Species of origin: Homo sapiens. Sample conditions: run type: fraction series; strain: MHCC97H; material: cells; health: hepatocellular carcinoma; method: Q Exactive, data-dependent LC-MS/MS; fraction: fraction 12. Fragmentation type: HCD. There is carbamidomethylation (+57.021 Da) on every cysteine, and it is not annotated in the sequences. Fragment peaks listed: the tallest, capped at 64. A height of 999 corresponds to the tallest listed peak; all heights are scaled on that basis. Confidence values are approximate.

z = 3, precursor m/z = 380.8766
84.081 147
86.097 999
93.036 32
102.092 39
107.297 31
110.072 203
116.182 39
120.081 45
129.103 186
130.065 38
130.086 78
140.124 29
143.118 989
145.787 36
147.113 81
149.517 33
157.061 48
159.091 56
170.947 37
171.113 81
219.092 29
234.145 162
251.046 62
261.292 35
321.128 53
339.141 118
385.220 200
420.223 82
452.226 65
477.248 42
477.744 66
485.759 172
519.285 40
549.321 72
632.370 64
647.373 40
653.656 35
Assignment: GLSNHLVWSK 99%
Formula: C52H81N15O14
Precursor error: -0.7 ppm
Backbone bonds with an ion: 7 of 9
Organism: Homo sapiens
Neutral mass: 1139.608 Da
Residues whose order the peaks leave open: G1-L2, S3-N4
Labelled peaks: 147.113: y1, 234.145: y2, 420.223: y3, 519.285: y4, 632.370: y5, 385.220: y6(2+), 485.759: y8(2+), 171.113: b2, 129.103: y1-18, 130.086: y1-17, 477.248: y8-17(2+), 143.118: a2, 321.128: internal SNH-18, 339.141: internal SNH, 452.226: internal LSNH, 84.081: imm(K-17), 86.097: imm(L/I), 110.072: imm(H), 159.091: imm(W)